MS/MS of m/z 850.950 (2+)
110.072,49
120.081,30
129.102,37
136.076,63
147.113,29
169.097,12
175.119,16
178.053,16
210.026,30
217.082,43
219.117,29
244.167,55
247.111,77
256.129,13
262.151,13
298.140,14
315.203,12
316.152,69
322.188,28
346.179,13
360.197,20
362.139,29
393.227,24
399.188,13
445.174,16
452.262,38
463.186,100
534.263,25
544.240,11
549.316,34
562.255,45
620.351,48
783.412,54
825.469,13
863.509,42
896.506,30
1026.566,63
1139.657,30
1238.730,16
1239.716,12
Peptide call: TDVM[Oxidation]VIYGAVALHAPK
Reliability: probable
Lower-ranked matches: none
Modified residues: oxidation on M4
Formula: C77H125N19O22S
Calculated monoisotopic mass: 1699.8967 Da
Intensity explained: 76%
Cleavages seen: 10 of 15
Protein: Maestro heat-like repeat-containing protein family member 2B (MROH2B, Q7Z745)
Taxon: Homo sapiens
Measured neutral mass: 1699.885 Da
Order not shown by the fragments: T1-D2, G8-L12
Peak annotations: 110.072: imm H, 129.102: y1-H2O, 136.076: imm Y, 147.113: y1, 169.097: int(AP), 217.082: b2, 219.117: int(VM[Oxidation]-CO), 244.167: y2, 247.111: int(VM[Oxidation]), 298.140: b3-H2O, 315.203: y3, 316.152: b3, 322.188: int(ALH), 346.179: int(VM[Oxidation]V), 360.197: int(M[Oxidation]VI), 362.139: int(DVM[Oxidation]), 393.227: int(ALHA), 399.188: b4-CH4SO, 445.174: b4-H2O, 452.262: y4, 463.186: b4, 534.263: a5, 544.240: b5-H2O, 562.255: b5, 863.509: y9, 1026.566: y10, 1139.657: y11, 1238.730: y12

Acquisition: The sample derives from Homo sapiens. Sample details: material: ejaculated spermatozoa. The enzyme used for digestion was trypsin. Which fragmentation method? HCD.